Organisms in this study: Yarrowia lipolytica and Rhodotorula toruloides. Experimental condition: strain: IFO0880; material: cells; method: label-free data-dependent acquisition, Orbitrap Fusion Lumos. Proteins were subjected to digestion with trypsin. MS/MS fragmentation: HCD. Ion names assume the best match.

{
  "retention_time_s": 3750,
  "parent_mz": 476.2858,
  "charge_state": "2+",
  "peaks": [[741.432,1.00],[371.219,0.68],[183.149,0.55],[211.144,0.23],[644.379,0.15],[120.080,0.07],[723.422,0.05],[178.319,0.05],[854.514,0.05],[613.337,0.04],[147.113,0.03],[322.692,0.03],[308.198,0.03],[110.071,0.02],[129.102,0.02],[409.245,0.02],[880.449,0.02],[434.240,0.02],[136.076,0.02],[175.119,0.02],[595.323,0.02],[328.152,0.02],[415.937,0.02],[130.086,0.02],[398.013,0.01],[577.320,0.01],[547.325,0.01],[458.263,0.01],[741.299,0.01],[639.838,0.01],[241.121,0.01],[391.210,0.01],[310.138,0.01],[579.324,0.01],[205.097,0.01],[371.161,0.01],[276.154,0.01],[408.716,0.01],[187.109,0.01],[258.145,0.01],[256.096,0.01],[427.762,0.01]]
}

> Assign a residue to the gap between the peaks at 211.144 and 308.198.
Difference 97.054, in line with proline (P) (residue mass 97.053).

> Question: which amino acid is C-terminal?
K, that is, lysine.

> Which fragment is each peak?
741.43 y6, 371.22 y6²⁺, 183.15 a2, 211.14 b2, 644.38 y5, 723.42 y6-H2O, 854.51 y7, 147.11 y1, 322.69 y5²⁺, 308.20 b3, 129.10 y1-H2O, 409.25 internal PPIT, 434.24 y3, 595.32 internal PPITW, 130.09 y1-NH3, 547.33 y4, 427.76 y7²⁺

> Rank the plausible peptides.
PLPPITWK
Est. probability: 99%
Not ruled out: none

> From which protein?
RHTO0S09e07690g1_1 (RHTO0S_09e07690g, A0A061B428, Rhodotorula toruloides), residues 82 to 89 (other genes whose proteins hold it: 3).